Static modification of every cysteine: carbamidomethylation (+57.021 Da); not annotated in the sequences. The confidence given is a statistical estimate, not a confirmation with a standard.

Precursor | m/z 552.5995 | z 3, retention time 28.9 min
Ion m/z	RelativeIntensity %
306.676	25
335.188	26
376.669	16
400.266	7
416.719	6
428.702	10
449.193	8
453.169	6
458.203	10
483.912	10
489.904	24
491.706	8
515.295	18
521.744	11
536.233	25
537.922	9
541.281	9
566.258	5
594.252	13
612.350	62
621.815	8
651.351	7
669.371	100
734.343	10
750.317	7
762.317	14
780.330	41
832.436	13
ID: no reliable match

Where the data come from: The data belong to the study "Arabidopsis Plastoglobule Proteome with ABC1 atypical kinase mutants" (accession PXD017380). The sample originates from Arabidopsis thaliana. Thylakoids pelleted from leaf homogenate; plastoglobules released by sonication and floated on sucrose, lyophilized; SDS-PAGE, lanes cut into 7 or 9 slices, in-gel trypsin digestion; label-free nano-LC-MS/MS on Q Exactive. The sample: strain: Col-0; time: 2.5 weeks growth; medium: soil, 16 hour photoperiod. Cleavage enzyme: trypsin. Source instrument: Q Exactive.